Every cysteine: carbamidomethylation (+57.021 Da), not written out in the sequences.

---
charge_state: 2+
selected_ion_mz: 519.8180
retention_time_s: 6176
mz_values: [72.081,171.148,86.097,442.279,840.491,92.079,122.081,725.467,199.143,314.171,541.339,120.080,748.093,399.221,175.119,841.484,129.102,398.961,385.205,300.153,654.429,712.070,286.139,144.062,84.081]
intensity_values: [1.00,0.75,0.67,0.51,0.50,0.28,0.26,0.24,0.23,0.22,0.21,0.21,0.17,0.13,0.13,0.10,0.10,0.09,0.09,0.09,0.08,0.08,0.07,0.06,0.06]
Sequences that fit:
#1 VVDALVPVGR(me) | 45%
#2 another sequence or form | 55%
Interpreted peaks:
- imm V, 72.081
- imm L/I, 86.097
- a2, 171.148
- b2, 199.143
- internal VDA, 286.139
- internal DAL, 300.153
- b3, 314.171
- b4, 385.205
- internal VDAL, 399.221
- y4, 442.279
- y5, 541.339
- y6, 654.429
- y7, 725.467
- y8, 840.491

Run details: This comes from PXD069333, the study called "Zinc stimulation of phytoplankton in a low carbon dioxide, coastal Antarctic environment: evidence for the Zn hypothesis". Shipboard incubation experiments with natural coastal Antarctic phytoplankton communities tested whether zinc, iron and vitamin B12 limit growth. Seawater was amended with iron, zinc, B12, combinations, or the iron chelator desferrioxamine B, and the biomass was analysed by metaproteomics to detect zinc and iron stress proteins. Recorded for this sample: organism: marine phytoplankton community (marine metagenome); material: seawater particulate biomass on GFF filter; setting: coastal Antarctic surface ocean, shipboard incubation; treatment: zinc. The digesting enzyme was trypsin. The measurements were made on Orbitrap Fusion.